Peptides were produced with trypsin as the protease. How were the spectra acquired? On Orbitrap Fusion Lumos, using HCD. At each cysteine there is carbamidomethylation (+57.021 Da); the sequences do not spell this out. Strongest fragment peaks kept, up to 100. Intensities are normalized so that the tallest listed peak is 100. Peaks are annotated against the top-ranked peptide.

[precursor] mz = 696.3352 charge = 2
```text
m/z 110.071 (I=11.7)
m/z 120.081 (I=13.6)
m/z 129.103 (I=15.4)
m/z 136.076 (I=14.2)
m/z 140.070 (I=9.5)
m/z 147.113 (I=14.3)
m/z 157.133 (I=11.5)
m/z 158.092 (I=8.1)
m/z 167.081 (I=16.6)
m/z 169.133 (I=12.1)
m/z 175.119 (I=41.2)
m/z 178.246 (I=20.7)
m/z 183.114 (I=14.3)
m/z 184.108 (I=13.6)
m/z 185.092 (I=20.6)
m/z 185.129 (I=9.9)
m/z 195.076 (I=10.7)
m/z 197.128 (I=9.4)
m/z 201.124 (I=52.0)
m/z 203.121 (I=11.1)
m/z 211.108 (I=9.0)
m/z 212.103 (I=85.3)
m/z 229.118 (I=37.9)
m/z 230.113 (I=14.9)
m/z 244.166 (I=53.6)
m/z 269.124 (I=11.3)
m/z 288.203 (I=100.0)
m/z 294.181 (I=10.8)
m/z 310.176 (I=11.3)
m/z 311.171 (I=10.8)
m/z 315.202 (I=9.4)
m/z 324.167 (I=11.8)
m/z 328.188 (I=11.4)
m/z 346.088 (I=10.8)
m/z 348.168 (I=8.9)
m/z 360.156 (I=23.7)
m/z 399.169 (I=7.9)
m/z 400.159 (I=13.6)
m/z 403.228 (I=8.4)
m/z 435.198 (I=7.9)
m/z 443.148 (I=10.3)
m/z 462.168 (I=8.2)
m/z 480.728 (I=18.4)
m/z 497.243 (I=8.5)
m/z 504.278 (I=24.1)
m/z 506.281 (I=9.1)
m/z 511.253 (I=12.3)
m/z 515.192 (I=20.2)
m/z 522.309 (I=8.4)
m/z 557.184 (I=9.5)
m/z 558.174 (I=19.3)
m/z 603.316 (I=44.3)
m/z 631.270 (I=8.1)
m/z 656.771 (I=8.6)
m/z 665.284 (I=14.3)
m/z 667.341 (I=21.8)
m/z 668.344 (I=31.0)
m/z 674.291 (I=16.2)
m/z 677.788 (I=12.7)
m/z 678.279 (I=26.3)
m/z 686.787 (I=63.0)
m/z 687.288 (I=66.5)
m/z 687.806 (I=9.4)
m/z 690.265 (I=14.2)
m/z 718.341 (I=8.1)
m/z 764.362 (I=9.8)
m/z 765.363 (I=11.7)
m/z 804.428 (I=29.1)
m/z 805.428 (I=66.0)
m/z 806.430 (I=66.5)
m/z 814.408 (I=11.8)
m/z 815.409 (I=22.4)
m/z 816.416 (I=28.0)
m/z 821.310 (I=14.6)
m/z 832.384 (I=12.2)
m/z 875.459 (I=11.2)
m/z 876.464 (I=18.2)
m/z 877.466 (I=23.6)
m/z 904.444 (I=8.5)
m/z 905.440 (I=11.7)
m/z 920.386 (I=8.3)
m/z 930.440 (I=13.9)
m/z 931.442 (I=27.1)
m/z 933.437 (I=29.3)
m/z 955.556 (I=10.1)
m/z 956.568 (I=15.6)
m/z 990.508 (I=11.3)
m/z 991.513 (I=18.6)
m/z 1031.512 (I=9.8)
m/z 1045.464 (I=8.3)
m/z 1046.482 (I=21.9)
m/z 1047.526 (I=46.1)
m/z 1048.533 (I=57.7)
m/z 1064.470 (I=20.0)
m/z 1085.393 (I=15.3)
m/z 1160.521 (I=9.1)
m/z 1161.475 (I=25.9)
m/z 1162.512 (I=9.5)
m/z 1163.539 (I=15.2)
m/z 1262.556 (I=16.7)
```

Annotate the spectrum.
120.081 = immonium F, 129.103 = y1-18, 147.113 = y1, 201.124 = a2, 211.108 = b2-18, 229.118 = b2, 244.166 = y2, 310.176 = b3-18, 328.188 = b3, 603.316 = y5, 718.341 = y6, 832.384 = y7, 933.437 = y8, 1064.470 = y9, 1163.539 = y10

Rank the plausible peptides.
EVVMTNDPFDPK (probable)
Likely co-fragmented peptide: QTDDDFYTDLR (2+, m/z 694.80): 175.119 = y1, 230.113 = b2, 288.203 = y2, 403.228 = y3, 504.278 = y4, 667.341 = y5, 814.408 = y6